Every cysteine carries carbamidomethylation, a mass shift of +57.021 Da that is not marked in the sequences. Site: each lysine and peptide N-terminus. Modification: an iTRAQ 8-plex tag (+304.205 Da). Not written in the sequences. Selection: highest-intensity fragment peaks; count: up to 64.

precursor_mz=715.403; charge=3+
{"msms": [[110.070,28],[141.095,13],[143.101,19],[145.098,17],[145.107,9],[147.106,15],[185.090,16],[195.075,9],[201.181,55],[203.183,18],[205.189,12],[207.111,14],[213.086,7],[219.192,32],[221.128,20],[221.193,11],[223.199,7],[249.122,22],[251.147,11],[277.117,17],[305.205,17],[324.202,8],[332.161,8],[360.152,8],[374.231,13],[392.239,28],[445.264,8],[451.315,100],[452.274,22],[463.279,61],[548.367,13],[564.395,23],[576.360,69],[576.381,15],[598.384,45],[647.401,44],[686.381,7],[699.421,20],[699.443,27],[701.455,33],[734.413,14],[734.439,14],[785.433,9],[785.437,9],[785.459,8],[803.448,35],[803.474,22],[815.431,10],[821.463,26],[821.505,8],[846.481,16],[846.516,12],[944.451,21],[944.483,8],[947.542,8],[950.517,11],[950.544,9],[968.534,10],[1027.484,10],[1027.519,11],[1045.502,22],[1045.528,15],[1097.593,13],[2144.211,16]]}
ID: FSFEETIATLHLK - 90%
Calculated monoisotopic mass: 2143.2139 Da
Matched intensity: 25%
Backbone bonds with an ion: 9 of 12
From protein: Water stress and hypersensitive response domain-containing protein (Ahy_B03g068344, A0A445A9D6)
Neutral mass: 2143.187 Da
Marked peaks: 110.070 (imm. H); 451.315 (y1); 452.274 (b1); 564.395 (y2); 686.381 (b3); 701.455 (y3); 803.474 (y11++); 815.431 (b4); 944.451 (b5); 1027.519 (b6-H2O); 1045.502 (b6); 2144.211 (prec)
Probable second peptide in the scan: SALASSFETTFTFK/3 at m/z 715.73, with 463.279 (b2); 576.360 (b3); 598.384 (y2); 647.401 (b4); 821.463 (b6); 947.542 (y5)

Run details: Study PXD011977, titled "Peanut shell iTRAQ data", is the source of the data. Organism: Arachis hypogaea. Recorded for this sample: run type: fraction series; material: shell; extract: high-pH reversed-phase peptide fraction; itraq channels: mixed treatment conditions. The proteins had been digested by trypsin. MS used: TripleTOF 5600.